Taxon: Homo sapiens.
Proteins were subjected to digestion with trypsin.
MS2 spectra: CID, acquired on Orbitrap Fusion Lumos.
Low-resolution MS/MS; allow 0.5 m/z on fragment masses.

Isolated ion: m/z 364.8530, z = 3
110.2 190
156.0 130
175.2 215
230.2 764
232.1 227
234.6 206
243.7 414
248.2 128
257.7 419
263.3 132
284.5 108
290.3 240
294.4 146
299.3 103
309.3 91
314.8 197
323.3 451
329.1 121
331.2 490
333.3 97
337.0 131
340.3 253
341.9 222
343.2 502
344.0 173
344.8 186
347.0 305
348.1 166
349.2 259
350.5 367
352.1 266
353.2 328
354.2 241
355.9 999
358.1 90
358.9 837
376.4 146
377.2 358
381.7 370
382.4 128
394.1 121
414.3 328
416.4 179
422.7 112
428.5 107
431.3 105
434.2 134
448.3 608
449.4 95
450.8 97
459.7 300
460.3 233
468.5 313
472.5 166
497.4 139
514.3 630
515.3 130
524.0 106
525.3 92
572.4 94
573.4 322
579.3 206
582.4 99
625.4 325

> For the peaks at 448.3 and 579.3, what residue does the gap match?
The two peaks differ by 131.0; this matches methionine (M), residue mass 131.0.

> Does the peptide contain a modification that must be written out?
Yes, the following: a TMT 6/10/11-plex tag on the N-terminus.

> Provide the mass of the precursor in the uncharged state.
It is 1091.537 Da, since (m/z − 1.00728) × 3 gives that value.

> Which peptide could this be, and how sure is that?
[TMT6plex]-FHMASDR - 99%

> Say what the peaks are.
mz,ion
110.2,Imm-H
175.2,y1
257.7,b2++
290.3,y5++ or y2
323.3,b3++
377.2,y3
448.3,y4
449.4,y4 M+1
459.7,b6++
514.3,b2
515.3,b2 M+1
579.3,y5